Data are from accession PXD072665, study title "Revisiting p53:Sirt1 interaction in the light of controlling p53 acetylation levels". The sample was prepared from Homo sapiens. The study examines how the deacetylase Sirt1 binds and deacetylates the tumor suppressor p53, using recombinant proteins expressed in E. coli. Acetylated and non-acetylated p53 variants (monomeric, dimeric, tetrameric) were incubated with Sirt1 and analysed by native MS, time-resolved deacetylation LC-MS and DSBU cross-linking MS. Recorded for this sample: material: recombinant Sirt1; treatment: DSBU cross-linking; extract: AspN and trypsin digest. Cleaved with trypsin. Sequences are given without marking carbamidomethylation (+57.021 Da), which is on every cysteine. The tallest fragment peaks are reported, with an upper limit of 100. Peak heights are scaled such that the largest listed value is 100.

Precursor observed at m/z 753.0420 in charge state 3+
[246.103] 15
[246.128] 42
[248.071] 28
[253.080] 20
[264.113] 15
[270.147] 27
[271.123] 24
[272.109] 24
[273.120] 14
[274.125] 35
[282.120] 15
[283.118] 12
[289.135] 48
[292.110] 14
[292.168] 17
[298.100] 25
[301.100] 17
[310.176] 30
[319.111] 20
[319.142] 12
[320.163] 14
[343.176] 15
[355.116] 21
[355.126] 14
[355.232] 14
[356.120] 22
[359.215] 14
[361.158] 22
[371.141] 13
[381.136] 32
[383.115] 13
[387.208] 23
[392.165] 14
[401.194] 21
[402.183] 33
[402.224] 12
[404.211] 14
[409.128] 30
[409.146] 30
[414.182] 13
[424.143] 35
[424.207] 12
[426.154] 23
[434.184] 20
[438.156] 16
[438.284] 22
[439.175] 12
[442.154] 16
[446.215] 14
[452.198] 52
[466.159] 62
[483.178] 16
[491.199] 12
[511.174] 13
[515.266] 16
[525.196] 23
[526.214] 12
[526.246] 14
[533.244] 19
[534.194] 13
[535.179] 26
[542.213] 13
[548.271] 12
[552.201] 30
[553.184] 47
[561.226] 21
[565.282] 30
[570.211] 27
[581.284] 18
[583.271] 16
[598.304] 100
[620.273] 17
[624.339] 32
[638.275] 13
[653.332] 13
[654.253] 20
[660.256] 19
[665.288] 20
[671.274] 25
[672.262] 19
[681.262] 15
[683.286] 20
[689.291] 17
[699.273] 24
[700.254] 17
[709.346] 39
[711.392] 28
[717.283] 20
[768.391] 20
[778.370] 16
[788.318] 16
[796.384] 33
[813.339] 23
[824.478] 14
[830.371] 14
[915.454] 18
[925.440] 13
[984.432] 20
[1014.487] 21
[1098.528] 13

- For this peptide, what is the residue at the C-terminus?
  Lysine (K)

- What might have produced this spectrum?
  #1 IIQCHGSFATASCLICKYK	99%

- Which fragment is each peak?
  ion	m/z
y2-H2O	292.17
y2	310.18
b3	355.23
b4	515.27
y4-NH3	581.28
y4	598.30
b6	709.35
y5	711.39
b7-H2O	778.37
b7	796.38
y6	824.48
b8-H2O	925.44
b9	1014.49

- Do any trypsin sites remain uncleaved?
  Cleavage was missed after K17, for a total of 1.

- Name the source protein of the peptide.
  NAD-dependent protein deacetylase sirtuin-1 (SIRT1, Q96EB6), residues 359 to 377.